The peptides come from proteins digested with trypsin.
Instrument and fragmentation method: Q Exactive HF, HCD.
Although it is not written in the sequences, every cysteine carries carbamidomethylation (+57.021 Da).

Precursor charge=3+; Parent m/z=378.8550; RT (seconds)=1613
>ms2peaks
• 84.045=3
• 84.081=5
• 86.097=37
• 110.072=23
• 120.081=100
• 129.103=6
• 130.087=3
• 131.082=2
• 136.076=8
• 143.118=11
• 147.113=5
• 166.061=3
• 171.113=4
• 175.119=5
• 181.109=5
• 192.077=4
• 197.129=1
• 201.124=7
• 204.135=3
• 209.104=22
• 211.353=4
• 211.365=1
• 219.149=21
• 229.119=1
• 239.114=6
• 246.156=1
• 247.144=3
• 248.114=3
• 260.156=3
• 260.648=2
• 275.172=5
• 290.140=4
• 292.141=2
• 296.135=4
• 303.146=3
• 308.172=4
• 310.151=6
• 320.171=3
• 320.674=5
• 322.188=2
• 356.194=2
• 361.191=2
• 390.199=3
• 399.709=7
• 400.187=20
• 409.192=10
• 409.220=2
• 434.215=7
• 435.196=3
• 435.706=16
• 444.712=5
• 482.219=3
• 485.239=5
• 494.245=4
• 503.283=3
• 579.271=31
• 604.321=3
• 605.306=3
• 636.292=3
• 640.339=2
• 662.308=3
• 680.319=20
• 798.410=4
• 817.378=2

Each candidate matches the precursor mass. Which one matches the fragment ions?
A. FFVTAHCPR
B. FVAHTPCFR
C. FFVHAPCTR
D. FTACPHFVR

The peptide is FVAHTPCFR (B).

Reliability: almost certain, 99%
Explained peaks:
- imm. H, 110.07
- imm. F, 120.08
- int. VA-CO, 143.12
- int. VA, 171.11
- y1, 175.12
- int. AH-CO, 181.11
- int. AH, 209.10
- a2, 219.15
- int. HT, 239.11
- b2, 247.14
- y4^2, 290.14
- int. AHT-H2O, 292.14
- int. VAH, 308.17
- int. AHT, 310.15
- y2, 322.19
- y6-H2O^2, 400.19
- y6^2, 409.19
- int. VAHT, 409.22
- y7-H2O^2, 435.71
- y7^2, 444.71
- y3, 482.22
- y8-H2O^2, 485.24
- y8^2, 494.25
- y4, 579.27
- y5-H2O, 662.31
- y5, 680.32
- y6, 817.38
Likely interfering peptide: YRNIGISAHIDAGK [z=4] - y1 147.11, y2 204.14, y3 275.17, b2 320.17, y4 390.20, b3 434.22, y5 503.28, b5 604.32, y6 640.34, y8 798.41